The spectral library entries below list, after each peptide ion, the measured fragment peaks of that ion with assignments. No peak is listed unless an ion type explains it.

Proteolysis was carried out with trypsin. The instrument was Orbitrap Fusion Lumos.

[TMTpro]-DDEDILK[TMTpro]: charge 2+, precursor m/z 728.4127
305.214/20 = intact tag
420.241/25 = b1
451.320/84 = y1
535.269/34 = b2
564.404/38 = y2
664.309/13 = b3
677.486/50 = y3
719.407/18 = prec-H2O++
779.336/100 = b4
792.509/14 = y4
864.424/7 = a5
892.421/47 = b5
921.554/15 = y5
1005.505/52 = b6
1036.584/17 = y6
Match confidence: 99%

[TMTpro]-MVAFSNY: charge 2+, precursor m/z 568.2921
120.080/37 = imm F
136.075/28 = imm Y
202.082/6 = internal-SN
279.096/7 = y2-NH3
296.123/3 = y2
305.213/8 = intact tag
408.259/11 = a1
436.254/35 = b1
507.326/6 = a2
535.322/59 = b2
578.363/6 = a3
606.359/100 = b3
725.433/10 = a4
753.428/20 = b4
822.448/10 = b5-H2O
840.460/6 = b5
Match confidence: 90%

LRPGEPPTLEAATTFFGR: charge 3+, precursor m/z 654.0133
175.118/36 = y1
253.165/27 = b2-NH3
481.276/28 = b9++
526.276/35 = y4
553.307/100 = b5
627.323/50 = y5
728.372/67 = y6
799.409/72 = y7
830.448/57 = b8-H2O
848.460/68 = b8
852.434/26 = y8-H2O
870.444/74 = y8
999.490/47 = y9
Match confidence: 99%

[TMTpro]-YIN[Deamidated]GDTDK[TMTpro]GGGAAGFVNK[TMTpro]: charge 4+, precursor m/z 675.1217
120.080/28 = imm F
305.213/19 = intact tag
451.320/45 = y1
468.277/24 = b1
548.335/12 = y2-NH3
565.362/100 = y2
581.360/22 = b2
664.429/38 = y3
696.385/18 = b3
753.406/9 = b4
758.908/18 = b8++
787.419/8 = b9++
815.933/7 = b10++
844.440/16 = b11++
868.433/14 = b5
868.526/6 = y5
879.958/24 = b12++
915.482/8 = b13++
943.987/47 = b14++
1017.522/11 = b15++
1018.026/18 = b15++ iso1
Match confidence: 99%